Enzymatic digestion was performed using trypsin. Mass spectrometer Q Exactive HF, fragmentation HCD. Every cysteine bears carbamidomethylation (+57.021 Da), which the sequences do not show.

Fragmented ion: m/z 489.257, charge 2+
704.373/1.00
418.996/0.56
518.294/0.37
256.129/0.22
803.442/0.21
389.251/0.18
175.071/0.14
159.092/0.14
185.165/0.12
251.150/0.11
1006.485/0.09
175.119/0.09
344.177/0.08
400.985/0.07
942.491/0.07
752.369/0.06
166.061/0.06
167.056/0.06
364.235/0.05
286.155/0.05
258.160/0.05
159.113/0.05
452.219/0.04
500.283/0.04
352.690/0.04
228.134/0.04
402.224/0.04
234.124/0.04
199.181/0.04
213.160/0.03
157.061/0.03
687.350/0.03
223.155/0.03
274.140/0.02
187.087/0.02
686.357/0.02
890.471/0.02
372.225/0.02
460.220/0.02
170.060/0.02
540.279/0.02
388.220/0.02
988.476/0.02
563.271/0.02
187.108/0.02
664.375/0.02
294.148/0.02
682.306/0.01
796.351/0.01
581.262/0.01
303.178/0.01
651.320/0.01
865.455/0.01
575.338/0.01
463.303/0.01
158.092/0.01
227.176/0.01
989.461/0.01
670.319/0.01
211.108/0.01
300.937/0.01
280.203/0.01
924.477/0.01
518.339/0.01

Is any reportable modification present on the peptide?
Yes. Modification(s): hydroxyisobutyrylation on K6.

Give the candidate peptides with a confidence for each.
SSVWEK(hib)R
Assignment confidence: highly likely

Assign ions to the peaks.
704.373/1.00 y4
418.996/0.56 n/a
518.294/0.37 y3
256.129/0.22 b3-H2O
803.442/0.21 y5
389.251/0.18 y2
175.071/0.14 b2
159.092/0.14 imm. W
185.165/0.12 n/a
251.150/0.11 n/a
1006.485/0.09 n/a
175.119/0.09 y1
344.177/0.08 y4-NH3++
400.985/0.07 n/a
942.491/0.07 n/a
752.369/0.06 n/a
166.061/0.06 n/a
167.056/0.06 n/a
364.235/0.05 n/a
286.155/0.05 VW internal
258.160/0.05 VW-CO internal
159.113/0.05 SV-CO internal
452.219/0.04 n/a
500.283/0.04 y3-H2O
352.690/0.04 y4++
228.134/0.04 n/a
402.224/0.04 y5++
234.124/0.04 n/a
199.181/0.04 n/a
213.160/0.03 n/a
157.061/0.03 b2-H2O
687.350/0.03 y4-NH3
223.155/0.03 n/a
274.140/0.02 b3
187.087/0.02 n/a
686.357/0.02 y4-H2O
890.471/0.02 y6
372.225/0.02 y2-NH3
460.220/0.02 b4
170.060/0.02 n/a
540.279/0.02 n/a
388.220/0.02 n/a
988.476/0.02 n/a
563.271/0.02 n/a
187.108/0.02 SV internal
664.375/0.02 n/a
294.148/0.02 n/a
682.306/0.01 n/a
796.351/0.01 n/a
581.262/0.01 n/a
303.178/0.01 n/a
651.320/0.01 n/a
865.455/0.01 n/a
575.338/0.01 n/a
463.303/0.01 n/a
158.092/0.01 y1-NH3
227.176/0.01 n/a
989.461/0.01 n/a
670.319/0.01 n/a
211.108/0.01 n/a
300.937/0.01 n/a
280.203/0.01 n/a
924.477/0.01 n/a
518.339/0.01 n/a

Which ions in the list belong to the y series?
y1, y2, y3, y4, y5 and y6.

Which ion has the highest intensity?
Ion y4 is the peak at m/z 704.373: the last 4 residues (WEKR), charge 1+.

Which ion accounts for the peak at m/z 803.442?
What appears at m/z 803.442 is y5, namely the last 5 residues (VWEKR), charge 1+.